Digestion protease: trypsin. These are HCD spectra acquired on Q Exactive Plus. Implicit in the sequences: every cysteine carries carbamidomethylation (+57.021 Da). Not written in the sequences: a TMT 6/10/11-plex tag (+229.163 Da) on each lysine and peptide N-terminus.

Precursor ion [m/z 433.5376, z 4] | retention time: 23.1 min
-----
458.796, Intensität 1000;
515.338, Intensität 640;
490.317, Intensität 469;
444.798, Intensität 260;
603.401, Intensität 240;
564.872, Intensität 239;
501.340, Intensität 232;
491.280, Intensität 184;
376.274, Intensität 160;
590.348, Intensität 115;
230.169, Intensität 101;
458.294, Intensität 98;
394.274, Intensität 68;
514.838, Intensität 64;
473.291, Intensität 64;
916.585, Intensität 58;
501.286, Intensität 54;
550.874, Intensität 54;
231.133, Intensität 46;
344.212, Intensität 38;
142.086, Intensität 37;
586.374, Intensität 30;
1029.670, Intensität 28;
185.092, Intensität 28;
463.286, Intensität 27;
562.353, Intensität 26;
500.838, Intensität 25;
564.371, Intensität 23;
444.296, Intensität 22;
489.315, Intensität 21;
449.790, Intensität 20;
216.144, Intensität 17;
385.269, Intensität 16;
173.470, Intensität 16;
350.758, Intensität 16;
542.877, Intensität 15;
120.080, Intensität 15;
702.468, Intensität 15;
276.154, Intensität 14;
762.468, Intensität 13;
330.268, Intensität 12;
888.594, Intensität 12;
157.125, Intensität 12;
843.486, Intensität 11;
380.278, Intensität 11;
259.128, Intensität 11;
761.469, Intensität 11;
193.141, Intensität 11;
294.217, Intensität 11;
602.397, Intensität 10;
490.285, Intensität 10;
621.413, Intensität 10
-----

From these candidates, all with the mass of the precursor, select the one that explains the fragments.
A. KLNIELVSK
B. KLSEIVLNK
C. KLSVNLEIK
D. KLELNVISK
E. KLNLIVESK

Choice B (KLSEIVLNK). The b and y ions that match come to 3 for A, 13 for B, 5 for C, 3 for D and 3 for E.

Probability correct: 0.99
What each peak is:
mz,ion
458.796,b4(2+)
515.338,b5(2+)
490.317,y2
603.401,y3
564.872,b6(2+)
376.274,y1
230.169,intact tag
394.274,b3(2+)
473.291,y2-17
916.585,b4
586.374,y3-17
1029.670,b5
449.790,b4-18(2+)
385.269,b3-18(2+)
350.758,b2(2+)
702.468,y4
888.594,a4
294.217,b1(2+)
621.413,b7(2+)